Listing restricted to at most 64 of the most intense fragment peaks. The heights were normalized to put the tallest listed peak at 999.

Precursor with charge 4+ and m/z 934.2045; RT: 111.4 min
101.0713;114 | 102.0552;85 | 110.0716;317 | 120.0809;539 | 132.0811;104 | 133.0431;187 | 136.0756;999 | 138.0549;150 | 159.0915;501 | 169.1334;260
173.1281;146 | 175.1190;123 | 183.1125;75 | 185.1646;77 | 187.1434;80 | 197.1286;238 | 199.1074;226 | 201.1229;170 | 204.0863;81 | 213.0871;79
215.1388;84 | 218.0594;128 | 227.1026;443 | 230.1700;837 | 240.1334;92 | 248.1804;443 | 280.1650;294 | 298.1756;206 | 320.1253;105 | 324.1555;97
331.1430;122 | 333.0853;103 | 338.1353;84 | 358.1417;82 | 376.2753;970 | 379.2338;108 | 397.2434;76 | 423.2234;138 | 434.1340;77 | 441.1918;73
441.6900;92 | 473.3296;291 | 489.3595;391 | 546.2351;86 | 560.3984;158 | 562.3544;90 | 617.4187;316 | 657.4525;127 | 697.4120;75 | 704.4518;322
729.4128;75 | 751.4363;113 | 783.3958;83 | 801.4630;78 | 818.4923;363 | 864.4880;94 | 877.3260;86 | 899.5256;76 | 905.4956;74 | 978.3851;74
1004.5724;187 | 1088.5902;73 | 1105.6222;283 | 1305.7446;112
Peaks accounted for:
* 376.2753 = y1
* 489.3595 = y2
* 560.3984 = y3
* 617.4187 = y4
* 704.4518 = y5
* 818.4923 = y6
* 1004.5724 = y7
* 1105.6222 = y8
* 1305.7446 = y10
* 751.4363 = y12^2
* 864.4880 = y14^2
* 218.0594 = b2
* 333.0853 = b3
* 434.1340 = b4
* 801.4630 = y6-NH3
* 1088.5902 = y8-NH3
* 978.3851 = b10-H2O
* 133.0431 = a1
* 169.1334 = internal PV-CO
* 173.1281 = internal TV-CO
* 183.1125 = internal TV-H2O
* 187.1434 = internal TL-CO
* 197.1286 = internal PV
* 199.1074 = internal PE-CO
* 201.1229 = internal TV
* 215.1388 = internal TL
* 227.1026 = internal PE
* 280.1650 = internal PVT-H2O
* 298.1756 = internal PVT
* 320.1253 = internal SSY-H2O
* 324.1555 = internal PEP
* 331.1430 = internal LGC(+57.02)
* 338.1353 = internal SSY
* 358.1417 = internal MPE
* 397.2434 = internal PVTV
* 423.2234 = internal PEPV
* 102.0552 = Imm-E
* 136.0756 = Imm-Y
* 159.0915 = Imm-W
* 230.1700 = whole tag
Putative peptide: C(+57.02)GDTSSSTVTLGC(+57.02)LVSSYMPEPVTVTWNSGALK(+229.16)
Confidence: probable, 90%
Mods: carbamidomethylation on C1, carbamidomethylation on C13 and a TMT 6/10/11-plex tag on K33
Formula: C157[13C]4H258N39[15N]O55S3
Monoisotopic mass: 3732.7888 Da
Cleavages seen: 14 of 32
Observed mass: 3732.789 Da

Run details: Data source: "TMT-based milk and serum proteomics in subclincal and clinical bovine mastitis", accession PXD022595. Species sampled: Bos taurus. The peptides come from proteins digested with trypsin. Tandem mass spectra were obtained on Q Exactive.